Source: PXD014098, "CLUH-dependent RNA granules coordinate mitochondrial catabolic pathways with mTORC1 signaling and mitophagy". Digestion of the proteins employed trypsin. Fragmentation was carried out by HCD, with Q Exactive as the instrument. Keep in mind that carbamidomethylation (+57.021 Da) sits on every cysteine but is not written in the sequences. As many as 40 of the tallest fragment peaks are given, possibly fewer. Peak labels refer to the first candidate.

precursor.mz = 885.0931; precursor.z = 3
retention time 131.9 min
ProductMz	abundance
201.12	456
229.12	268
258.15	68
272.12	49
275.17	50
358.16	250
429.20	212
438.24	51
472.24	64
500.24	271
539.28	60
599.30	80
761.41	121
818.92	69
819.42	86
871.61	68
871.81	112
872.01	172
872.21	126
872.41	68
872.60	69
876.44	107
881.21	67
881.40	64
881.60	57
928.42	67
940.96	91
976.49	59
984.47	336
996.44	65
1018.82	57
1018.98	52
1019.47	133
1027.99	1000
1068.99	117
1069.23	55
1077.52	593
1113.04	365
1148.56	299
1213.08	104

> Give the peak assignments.
275.17 -> y2, 438.24 -> y3, 539.28 -> y4, 761.41 -> y13^2, 818.92 -> y14^2, 876.44 -> y15^2, 940.96 -> y16^2, 984.47 -> y17^2, 1027.99 -> y18^2, 1077.52 -> y19^2, 1113.04 -> y20^2, 1148.56 -> y21^2, 1213.08 -> y22^2, 229.12 -> b2, 358.16 -> b3, 429.20 -> b4, 500.24 -> b5, 599.30 -> b6, 258.15 -> y2-NH3, 1018.98 -> y18-H2O^2, 1019.47 -> y18-NH3^2, 928.42 -> b18-H2O^2, 201.12 -> a2, 472.24 -> a5, 272.12 -> EAA internal, 819.42 -> y14^2 isotope

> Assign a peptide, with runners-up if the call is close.
DLEAAVSSEDDTANLERGLQTYQK
Est. probability: 0.99

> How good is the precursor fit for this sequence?
Computed m/z 885.0911, giving +2.3 ppm error.

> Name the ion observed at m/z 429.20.
The peak at m/z 429.20 comes from b4, that is, the first 4 residues (DLEA), charge 1+.

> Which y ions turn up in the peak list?
y2, y3, y4, y13, y14, y15, y16, y17, y18, y19, y20, y21 and y22.

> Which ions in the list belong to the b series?
b2, b3, b4, b5 and b6.